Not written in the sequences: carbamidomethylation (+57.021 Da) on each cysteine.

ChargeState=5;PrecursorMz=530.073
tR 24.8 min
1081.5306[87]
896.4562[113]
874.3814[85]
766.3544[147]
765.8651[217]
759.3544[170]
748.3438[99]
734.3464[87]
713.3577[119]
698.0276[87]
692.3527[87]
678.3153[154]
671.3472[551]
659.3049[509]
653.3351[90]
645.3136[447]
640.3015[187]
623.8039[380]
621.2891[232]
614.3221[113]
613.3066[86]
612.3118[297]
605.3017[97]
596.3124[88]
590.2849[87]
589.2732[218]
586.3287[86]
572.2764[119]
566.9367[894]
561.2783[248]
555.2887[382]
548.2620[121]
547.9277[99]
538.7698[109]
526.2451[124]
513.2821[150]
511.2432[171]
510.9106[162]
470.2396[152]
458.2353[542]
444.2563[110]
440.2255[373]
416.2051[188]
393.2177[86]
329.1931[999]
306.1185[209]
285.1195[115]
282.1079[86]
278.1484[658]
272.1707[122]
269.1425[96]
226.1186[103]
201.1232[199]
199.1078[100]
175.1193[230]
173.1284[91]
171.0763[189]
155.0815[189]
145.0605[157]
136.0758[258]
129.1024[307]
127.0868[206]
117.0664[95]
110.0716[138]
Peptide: GLRGETGPQGQKGNKGDVGPTGPEGPR
P(correct): 0.90
Next best: n/a
Intensity explained: 38%
Backbone bonds with an ion: 12 of 26
Observed mass: 2645.329 Da
Order not shown by the fragments: G1-E5, P8-Q9, G10-Q11, K12-P20
Identified fragments: 175.1193: y1+, 269.1425: y5-H2O++, 272.1707: y2+, 278.1484: y5++, 329.1931: y3+, 440.2255: y4-H2O+, 458.2353: y4+, 513.2821: b5+, 555.2887: y5+, 586.3287: a6+, 596.3124: b6-H2O+, 612.3118: y6+, 614.3221: b6+, 653.3351: b7-H2O+, 671.3472: b7+, 698.0276: b22+++, 713.3577: y7+, 896.4562: b9+, 1081.5306: b11+

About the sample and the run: The sample was sourced from Homo sapiens. The protein sample was treated with trypsin for digestion. Peptides were fragmented with HCD.